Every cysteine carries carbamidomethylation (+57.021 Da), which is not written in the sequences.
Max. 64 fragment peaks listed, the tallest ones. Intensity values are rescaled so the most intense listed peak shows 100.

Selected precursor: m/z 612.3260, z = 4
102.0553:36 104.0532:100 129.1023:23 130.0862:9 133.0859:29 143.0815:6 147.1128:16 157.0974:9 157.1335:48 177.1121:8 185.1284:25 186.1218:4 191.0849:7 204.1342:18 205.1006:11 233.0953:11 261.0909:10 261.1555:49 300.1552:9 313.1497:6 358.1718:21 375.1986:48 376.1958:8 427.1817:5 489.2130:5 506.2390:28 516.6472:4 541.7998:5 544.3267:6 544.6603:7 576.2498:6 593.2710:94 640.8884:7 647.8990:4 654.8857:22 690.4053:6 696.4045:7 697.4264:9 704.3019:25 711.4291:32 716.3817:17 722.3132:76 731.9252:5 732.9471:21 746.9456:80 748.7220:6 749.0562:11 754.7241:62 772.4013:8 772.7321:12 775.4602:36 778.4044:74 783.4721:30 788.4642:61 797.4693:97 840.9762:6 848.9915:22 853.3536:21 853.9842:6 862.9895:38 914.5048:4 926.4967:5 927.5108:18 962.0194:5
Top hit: LADLIERDRLLLATMESMNGGK (0.99)
Formula: C103H180N30O34S2
Monoisotopic mass: 2445.2720 Da
Mass error: +1.2 ppm
Cleavages seen: 16 of 21
Precursor neutral mass: 2445.275 Da
Order not shown by the fragments: L4-D8
Marked peaks:
102.06: E immonium
104.05: M immonium
129.10: y1-H2O
130.09: y1-NH3
147.11: y1
157.13: a2
185.13: b2
186.12: y2-H2O
204.13: y2
205.10: internal-TM-CO
233.10: internal-TM
261.09: internal-ME
261.16: y3
300.16: b3
358.17: y4-NH3
375.20: y4
427.18: y8²⁺
489.21: y5-NH3
506.24: y5
541.80: b9²⁺
576.25: y6-NH3
593.27: y6
654.89: b11²⁺
704.30: y7-H2O
711.43: b12²⁺
716.38: y19³⁺
722.31: y7
746.95: b13²⁺
754.72: y20³⁺
778.40: y21³⁺
788.46: b14-H2O²⁺
797.47: b14²⁺
853.35: y8
853.98: b15-H2O²⁺
862.99: b15²⁺
926.50: b8
927.51: b16²⁺
962.02: b17-H2O²⁺

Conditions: Sampled organism(s): Homo sapiens. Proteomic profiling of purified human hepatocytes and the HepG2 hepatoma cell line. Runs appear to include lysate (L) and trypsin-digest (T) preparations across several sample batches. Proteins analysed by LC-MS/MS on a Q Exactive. Experimental condition: method: Q Exactive, LC-MS/MS. Digest: trypsin. Ion dissociation was performed by HCD.